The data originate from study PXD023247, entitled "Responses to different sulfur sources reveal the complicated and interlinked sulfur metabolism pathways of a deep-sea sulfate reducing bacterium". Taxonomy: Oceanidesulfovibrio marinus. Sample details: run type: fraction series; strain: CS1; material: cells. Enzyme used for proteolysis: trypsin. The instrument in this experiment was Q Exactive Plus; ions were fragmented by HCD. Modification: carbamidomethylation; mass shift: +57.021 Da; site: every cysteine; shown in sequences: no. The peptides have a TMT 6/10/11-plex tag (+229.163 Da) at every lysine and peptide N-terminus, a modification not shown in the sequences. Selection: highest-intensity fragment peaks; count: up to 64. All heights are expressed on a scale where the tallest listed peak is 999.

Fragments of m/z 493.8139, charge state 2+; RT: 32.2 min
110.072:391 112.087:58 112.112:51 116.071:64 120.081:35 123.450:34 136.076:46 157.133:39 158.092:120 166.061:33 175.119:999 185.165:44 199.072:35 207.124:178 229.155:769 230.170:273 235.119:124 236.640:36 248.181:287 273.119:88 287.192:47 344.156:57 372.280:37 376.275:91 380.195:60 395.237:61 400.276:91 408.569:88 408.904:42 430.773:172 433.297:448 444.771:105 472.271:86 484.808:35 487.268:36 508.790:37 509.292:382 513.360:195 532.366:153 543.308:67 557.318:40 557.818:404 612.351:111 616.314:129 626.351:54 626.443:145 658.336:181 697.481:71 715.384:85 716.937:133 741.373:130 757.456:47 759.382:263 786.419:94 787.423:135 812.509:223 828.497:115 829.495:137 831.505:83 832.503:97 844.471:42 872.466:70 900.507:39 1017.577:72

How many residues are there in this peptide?
Its length is 7 residues.

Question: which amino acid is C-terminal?
R (arginine).

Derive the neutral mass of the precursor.
It comes to 985.613 Da, via (m/z − 1.00728) × 2.

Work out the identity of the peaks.
112.087  R-NH3 immonium
158.092  y(1)-NH3
175.119  y(1)
230.170  intact tag
273.119  y(2)-NH3
287.192  b(1)
344.156  y(3)-NH3
372.280  a(2)
400.276  b(2)
484.808  p-H2O 2+
513.360  b(3)
626.443  b(4)
697.481  b(5)
812.509  b(6)

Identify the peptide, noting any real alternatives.
GLLLADR (confidence 0.99)

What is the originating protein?
DNA 3'-5' helicase (DQK91_12975, A0A6P1ZIV5), residues 339 to 345 (shared; other genes: 1).

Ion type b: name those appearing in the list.
b1, b2, b3, b4, b5 and b6.

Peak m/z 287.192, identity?
For m/z 287.192, the assignment is b(1): the first residue (G), charge 1+.